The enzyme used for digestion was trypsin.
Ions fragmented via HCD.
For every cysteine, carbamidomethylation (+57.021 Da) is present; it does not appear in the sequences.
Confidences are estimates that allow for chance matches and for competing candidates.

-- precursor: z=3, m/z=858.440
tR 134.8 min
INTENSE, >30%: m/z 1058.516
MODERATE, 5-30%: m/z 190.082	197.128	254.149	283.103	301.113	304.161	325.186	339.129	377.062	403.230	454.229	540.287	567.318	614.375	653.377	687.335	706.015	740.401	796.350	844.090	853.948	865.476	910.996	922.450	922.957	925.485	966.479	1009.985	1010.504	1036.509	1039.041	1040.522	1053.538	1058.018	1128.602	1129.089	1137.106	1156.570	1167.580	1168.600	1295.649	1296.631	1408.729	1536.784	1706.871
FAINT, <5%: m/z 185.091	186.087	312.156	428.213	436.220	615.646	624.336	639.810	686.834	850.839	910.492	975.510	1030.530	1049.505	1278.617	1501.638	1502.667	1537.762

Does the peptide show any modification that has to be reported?
No reportable modification.

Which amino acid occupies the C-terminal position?
R, that is, arginine.

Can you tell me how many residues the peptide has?
Residue count: 24.

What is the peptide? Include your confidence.
- DGQPVGAELGLQLQNQGQSLHVER 99%

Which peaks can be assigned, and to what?
254.149 → internal PVG
283.103 → b3-H2O
301.113 → b3
304.161 → y2
325.186 → internal QPV
403.230 → y3
454.229 → internal PVGAE
540.287 → y4
639.810 → y11-NH3^2
653.377 → y5
740.401 → y6
853.948 → y15^2
910.492 → y16^2
910.996 → y16^2+i
925.485 → y8
1030.530 → y19-NH3^2
1036.509 → y9-NH3
1039.041 → y19^2
1053.538 → y9
1128.602 → y21-NH3^2
1137.106 → y21^2
1167.580 → y10
1278.617 → y11-NH3
1295.649 → y11
1408.729 → y12
1536.784 → y13
1706.871 → y15